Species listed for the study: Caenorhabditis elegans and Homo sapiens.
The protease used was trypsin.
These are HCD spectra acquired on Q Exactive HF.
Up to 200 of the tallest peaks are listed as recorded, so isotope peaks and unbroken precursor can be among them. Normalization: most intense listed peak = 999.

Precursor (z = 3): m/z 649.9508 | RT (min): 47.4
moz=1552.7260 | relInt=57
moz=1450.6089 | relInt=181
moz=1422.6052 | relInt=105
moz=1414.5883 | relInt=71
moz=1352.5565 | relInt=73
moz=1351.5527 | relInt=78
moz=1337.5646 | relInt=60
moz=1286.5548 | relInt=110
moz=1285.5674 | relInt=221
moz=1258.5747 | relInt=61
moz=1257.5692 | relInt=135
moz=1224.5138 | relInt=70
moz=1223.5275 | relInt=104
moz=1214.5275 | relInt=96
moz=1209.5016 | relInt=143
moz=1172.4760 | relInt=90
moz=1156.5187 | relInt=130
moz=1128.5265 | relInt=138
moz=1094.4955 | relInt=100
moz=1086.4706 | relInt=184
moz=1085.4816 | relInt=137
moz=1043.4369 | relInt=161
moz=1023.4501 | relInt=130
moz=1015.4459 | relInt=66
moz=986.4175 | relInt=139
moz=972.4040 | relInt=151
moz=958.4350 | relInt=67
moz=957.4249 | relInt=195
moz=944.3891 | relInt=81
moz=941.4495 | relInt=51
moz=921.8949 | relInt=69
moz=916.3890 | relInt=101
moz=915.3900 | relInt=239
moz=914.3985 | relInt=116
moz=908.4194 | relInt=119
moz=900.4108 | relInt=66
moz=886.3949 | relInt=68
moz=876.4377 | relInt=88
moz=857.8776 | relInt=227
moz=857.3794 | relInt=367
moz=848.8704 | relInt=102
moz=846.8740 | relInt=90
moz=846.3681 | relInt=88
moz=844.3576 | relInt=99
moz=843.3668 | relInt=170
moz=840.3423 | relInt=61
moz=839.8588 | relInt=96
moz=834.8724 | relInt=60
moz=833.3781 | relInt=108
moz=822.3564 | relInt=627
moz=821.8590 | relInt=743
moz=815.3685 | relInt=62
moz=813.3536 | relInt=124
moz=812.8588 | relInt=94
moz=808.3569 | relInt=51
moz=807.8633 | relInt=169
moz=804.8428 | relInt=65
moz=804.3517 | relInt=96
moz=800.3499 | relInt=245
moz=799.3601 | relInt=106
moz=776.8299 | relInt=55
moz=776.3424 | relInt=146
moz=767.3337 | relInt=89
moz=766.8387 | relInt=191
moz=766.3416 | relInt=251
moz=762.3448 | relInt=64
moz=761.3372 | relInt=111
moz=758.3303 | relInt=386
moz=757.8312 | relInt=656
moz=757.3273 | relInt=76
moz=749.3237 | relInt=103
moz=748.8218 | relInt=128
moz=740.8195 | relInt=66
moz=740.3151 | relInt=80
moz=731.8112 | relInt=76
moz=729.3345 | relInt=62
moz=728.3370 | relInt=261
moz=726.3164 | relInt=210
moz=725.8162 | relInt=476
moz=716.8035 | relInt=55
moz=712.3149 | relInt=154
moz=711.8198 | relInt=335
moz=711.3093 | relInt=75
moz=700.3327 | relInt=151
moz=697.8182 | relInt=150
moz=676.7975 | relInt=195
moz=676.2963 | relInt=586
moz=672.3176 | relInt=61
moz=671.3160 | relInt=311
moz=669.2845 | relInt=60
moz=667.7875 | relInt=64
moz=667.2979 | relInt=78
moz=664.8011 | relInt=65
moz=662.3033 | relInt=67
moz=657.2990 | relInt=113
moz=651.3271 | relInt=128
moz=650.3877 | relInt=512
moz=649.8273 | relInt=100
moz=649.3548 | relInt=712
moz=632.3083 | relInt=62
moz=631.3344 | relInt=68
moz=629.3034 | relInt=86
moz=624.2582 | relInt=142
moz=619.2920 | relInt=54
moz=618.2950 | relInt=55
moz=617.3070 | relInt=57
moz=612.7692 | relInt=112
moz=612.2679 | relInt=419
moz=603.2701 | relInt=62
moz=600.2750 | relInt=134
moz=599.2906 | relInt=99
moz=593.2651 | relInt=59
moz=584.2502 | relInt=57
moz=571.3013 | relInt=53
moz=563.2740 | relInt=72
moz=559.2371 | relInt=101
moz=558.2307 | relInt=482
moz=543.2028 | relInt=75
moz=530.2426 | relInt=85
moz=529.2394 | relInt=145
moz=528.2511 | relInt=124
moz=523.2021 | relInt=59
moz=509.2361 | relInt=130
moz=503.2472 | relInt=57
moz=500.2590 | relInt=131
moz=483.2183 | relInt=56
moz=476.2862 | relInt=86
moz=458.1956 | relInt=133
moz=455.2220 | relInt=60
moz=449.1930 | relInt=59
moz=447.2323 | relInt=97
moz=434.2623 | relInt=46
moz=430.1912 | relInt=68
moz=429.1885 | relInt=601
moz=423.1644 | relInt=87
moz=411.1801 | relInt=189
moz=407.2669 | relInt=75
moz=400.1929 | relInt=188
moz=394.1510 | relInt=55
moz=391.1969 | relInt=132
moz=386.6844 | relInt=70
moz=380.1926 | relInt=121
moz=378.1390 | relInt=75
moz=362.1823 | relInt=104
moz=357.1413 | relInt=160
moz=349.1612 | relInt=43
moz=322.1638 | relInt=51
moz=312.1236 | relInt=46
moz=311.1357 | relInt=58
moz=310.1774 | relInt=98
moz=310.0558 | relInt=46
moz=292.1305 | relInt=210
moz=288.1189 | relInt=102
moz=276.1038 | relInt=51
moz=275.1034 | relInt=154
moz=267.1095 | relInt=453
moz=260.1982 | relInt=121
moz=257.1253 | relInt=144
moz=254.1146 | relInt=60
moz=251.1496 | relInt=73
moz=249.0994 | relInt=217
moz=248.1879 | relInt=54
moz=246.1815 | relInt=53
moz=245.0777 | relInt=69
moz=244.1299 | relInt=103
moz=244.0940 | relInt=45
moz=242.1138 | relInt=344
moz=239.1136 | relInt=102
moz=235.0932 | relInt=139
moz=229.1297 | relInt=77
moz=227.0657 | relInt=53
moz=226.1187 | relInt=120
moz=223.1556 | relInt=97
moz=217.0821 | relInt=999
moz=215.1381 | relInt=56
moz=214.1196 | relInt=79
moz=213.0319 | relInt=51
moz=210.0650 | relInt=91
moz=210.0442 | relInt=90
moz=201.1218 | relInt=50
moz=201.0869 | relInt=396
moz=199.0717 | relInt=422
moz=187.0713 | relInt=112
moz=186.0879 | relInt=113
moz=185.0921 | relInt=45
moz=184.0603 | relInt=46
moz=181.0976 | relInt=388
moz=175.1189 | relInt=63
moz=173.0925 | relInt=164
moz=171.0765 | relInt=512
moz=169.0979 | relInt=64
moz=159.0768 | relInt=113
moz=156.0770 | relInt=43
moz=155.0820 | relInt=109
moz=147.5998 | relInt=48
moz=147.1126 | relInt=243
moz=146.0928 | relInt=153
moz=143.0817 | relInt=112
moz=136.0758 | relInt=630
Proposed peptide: YQHELEDAEGRADQAES
Conf.: secure
Next best: none close
Mods: none
Formula: C79H118N24O34
Mass error: +3.3 ppm
Share of listed intensity explained: 33%
Bonds covered: 14 of 16
Neutral mass: 1946.831 Da
Stretches of unproven order: Y1-Q2, A12-D13
Fragment matches: Imm-Y 136.0758, y2-18 217.0821, y2 235.0932, b2-17 275.1034, b2-17 iso1 276.1038, y3-18 288.1189, b2 292.1305, internal HEL-18 362.1823, internal HEL 380.1926, internal GRAD 400.1929, b3-18 411.1801, b3 429.1885, b3 iso1 430.1912, b7-18^2 449.1930, b7^2 458.1956, internal HELE 509.2361, b4 558.2307, b4 iso1 559.2371, b11^2 664.8011, b5 671.3160, b5 iso1 672.3176, b13-18^2 748.8218, b13-18^2 iso1 749.3237, b13^2 757.8312, b13^2 iso1 758.3303, y7 776.3424, b6 800.3499, b14-18^2 812.8588, b14-17^2 813.3536, y8-18 815.3685, b14^2 821.8590, b14^2 iso1 822.3564, y8 833.3781, b15-17^2 848.8704, b15^2 857.3794, b15^2 iso1 857.8776, b7 915.3900, b7 iso1 916.3890, b16^2 921.8949, b8 986.4175, y10-18 1015.4459, b10 1172.4760